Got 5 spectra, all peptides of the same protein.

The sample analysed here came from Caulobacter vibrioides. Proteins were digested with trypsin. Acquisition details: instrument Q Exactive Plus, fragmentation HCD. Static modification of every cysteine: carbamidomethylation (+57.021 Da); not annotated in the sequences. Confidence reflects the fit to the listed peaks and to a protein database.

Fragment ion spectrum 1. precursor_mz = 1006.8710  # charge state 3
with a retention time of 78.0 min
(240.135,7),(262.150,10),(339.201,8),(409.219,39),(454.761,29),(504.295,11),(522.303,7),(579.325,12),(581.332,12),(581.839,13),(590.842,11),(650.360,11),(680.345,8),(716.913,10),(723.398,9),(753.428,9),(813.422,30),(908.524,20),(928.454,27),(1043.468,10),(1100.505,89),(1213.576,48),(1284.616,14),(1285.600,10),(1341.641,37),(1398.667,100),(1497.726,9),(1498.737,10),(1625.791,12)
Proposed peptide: NLKPAAVVDVATLTGAVGGALGDDYAGLFSR
Probability correct: 0.99
Peak labels: int(PAA) 240.135, y2 262.150, b3-NH3 339.201, y3 409.219, b9^2 454.761, b10^2 504.295, y4 522.303, y5 579.325, b12-H2O^2 581.332, b12-H2O^2 M+1 581.839, y6 650.360, b15-H2O^2 716.913, y7 813.422, b9 908.524, y8 928.454, y9 1043.468, y10 1100.505, y11 1213.576, y12 1284.616, y13 1341.641, y14 1398.667, y15 1497.726, y15 M+1 1498.737, y17 1625.791

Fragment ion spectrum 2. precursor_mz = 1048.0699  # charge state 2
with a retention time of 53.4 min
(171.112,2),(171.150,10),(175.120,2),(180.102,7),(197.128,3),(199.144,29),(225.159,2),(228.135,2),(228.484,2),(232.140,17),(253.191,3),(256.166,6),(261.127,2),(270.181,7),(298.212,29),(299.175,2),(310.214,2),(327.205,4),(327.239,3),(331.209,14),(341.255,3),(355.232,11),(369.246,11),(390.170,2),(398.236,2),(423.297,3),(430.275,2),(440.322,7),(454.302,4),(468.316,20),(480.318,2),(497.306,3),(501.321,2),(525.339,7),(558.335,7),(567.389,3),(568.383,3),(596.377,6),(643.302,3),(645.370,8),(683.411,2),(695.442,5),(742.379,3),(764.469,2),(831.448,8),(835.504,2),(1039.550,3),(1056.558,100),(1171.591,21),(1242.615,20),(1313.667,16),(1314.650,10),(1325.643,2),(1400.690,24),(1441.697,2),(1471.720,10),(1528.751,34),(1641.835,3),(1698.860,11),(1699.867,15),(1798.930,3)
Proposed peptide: VVVVGLGASAADPQWSGAVVGR
Probability correct: 0.99
Peak labels: int(GL) 171.112, a2 171.150, y1 175.120, b2 199.144, int(GLG) 228.135, y2 232.140, int(VVG) 256.166, int(VGL) 270.181, b3 298.212, int(VGLG) 327.205, y3 331.209, int(VVVG) 355.232, y4 430.275, b5 454.302, y5 501.321, y6 558.335, b6 567.389, y7 645.370, b8 695.442, b9-H2O 764.469, y8 831.448, b10-H2O 835.504, prec-NH3^2 1039.550, y10 1056.558, y11 1171.591, y12 1242.615, y13 1313.667, y14 1400.690, y15 1471.720, y16 1528.751, y17 1641.835, y18 1698.860, y18 M+1 1699.867

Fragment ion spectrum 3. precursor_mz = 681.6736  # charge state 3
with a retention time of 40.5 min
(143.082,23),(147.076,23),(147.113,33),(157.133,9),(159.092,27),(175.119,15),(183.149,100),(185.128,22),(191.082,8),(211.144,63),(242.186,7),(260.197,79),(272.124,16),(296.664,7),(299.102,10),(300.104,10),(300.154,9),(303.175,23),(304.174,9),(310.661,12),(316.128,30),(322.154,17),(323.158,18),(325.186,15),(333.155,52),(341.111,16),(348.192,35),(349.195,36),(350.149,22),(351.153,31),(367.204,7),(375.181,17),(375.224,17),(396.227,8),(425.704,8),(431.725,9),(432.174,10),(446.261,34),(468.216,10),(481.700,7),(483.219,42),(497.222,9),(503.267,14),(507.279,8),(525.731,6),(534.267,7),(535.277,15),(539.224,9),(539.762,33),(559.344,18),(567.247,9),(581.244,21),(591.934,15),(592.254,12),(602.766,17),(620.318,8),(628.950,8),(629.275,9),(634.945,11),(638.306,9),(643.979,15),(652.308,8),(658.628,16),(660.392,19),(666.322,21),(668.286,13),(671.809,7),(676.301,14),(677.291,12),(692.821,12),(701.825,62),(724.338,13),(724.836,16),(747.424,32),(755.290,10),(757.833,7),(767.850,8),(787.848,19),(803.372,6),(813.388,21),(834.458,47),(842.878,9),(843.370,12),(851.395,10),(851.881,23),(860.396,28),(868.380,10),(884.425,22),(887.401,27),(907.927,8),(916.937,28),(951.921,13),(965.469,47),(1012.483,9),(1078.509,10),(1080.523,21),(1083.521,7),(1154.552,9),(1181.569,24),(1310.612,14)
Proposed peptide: LPLNASHETDMSSTIADLK
Probability correct: 0.99
Peak labels: y1 147.113, a2 183.149, b2 211.144, y2-H2O 242.186, y2 260.197, int(IAD) 300.154, int(PLN) 325.186, b7^2 367.204, y3 375.224, int(PLNA) 396.227, b8^2 431.725, y4 446.261, b10^2 539.762, y5 559.344, int(PLNASH) 620.318, y18^3 643.979, y6 660.392, y13^2 724.338, y13^2 M+1 724.836, y7 747.424, y14^2 767.850, y15^2 803.372, y8 834.458, y16-H2O^2 851.395, y16-NH3^2 851.881, y16^2 860.396, y17-H2O^2 907.927, y17^2 916.937, y18^2 965.469, b10 1078.509, y10 1080.523, y11 1181.569, y12 1310.612

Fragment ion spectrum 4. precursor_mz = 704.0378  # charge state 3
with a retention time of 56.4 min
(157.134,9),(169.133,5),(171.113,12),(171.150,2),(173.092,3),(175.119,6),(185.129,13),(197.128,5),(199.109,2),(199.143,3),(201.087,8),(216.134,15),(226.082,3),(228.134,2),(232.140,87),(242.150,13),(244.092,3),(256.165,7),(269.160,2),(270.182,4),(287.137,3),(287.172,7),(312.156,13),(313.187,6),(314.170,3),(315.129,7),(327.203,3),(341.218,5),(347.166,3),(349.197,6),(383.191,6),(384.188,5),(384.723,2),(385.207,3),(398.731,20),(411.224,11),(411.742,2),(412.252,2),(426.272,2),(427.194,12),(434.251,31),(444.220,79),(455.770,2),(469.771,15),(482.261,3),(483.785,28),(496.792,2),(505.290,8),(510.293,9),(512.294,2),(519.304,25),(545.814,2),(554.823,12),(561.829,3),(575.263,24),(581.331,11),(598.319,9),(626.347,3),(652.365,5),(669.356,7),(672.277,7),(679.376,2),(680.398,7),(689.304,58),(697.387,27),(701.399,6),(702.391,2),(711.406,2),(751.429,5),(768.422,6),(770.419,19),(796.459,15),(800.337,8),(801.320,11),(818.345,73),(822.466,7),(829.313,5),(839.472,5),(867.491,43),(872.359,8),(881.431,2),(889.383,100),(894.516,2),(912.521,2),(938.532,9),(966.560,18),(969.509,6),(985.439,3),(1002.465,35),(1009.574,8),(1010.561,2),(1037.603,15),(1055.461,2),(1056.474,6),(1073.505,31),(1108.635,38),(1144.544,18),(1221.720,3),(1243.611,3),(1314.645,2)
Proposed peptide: SKAPVDVVAVAALAENMPDGR
Probability correct: 0.99
Peak labels: int(AL-CO) 157.134, int(PV-CO) 169.133, int(VA) 171.113, int(VV-CO) 171.150, int(AE-CO) 173.092, y1 175.119, int(AL) 185.129, int(PV) 197.128, b2-NH3 199.109, int(VV) 199.143, int(AE) 201.087, b2 216.134, int(EN-H2O) 226.082, y2 232.140, b5^2 242.150, int(EN) 244.092, int(AAL) 256.165, b3-H2O 269.160, int(VVA) 270.182, b3 287.172, int(PVD) 312.156, int(AVAA) 313.187, int(VDV) 314.170, int(AEN) 315.129, int(AALA) 327.203, int(VAVA) 341.218, y3 347.166, b7^2 349.197, int(APVD) 383.191, int(DVVA) 385.207, b8^2 398.731, int(PVDV) 411.224, y4-NH3 427.194, b9^2 434.251, y4 444.220, b10^2 483.785, b11-H2O^2 510.293, b11^2 519.304, b12-H2O^2 545.814, b12^2 554.823, y5 575.263, int(PVDVVA) 581.331, b6 598.319, y6-NH3 672.277, b7-H2O 679.376, y6 689.304, b7 697.387, b15^2 711.406, b16^2 768.422, b8 796.459, y7-H2O 800.337, y7-NH3 801.320, y7 818.345, b9 867.491, y8-NH3 872.359, y8 889.383, b10 966.560, y9-NH3 985.439, y9 1002.465, b11 1037.603, y10-NH3 1056.474, y10 1073.505, b12 1108.635, y11 1144.544, b13 1221.720, y12 1243.611, y13 1314.645

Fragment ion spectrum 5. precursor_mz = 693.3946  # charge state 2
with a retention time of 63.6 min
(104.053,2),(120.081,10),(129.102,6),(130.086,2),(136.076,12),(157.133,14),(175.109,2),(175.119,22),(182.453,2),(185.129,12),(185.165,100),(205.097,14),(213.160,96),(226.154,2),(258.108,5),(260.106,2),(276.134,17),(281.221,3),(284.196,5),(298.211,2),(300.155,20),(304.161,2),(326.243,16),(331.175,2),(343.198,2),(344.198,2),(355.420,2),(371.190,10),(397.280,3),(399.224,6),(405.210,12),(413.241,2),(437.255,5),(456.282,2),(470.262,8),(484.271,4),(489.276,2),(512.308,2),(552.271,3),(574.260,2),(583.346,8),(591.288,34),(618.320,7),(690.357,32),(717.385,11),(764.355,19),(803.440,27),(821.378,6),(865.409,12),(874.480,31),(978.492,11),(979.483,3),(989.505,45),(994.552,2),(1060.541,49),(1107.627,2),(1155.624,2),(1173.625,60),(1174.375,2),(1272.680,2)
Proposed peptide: LVLADALVWTER
Probability correct: 0.99
Peak labels: int(LA-CO) 157.133, y1 175.119, int(LA) 185.129, a2 185.165, b2 213.160, int(ADA) 258.108, int(VLA) 284.196, int(LAD) 300.155, y2 304.161, b3 326.243, int(LADA) 371.190, b4 397.280, int(VLAD) 399.224, y3 405.210, b5 512.308, y4-NH3 574.260, b6 583.346, y4 591.288, y5 690.357, y6 803.440, y7 874.480, y8 989.505, y9 1060.541, y10-H2O 1155.624, y10 1173.625
Probably mixed in: FGAMLTPDDYVR/2 at m/z 692.83, with b2 205.097, b3 276.134, y6 764.355, y7 865.409, y8 978.492

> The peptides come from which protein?
Probable cytosol aminopeptidase (pepA, A0A0H3C759).

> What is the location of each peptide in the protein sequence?
VVVVGLGASAADPQWSGAVVGR (112-133), SKAPVDVVAVAALAENMPDGR (334-354), LVLADALVWTER (381-392), NLKPAAVVDVATLTGAVGGALGDDYAGLFSR (393-423), LPLNASHETDMSSTIADLK (445-463).

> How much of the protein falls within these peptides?
20% (105 of 537 residues).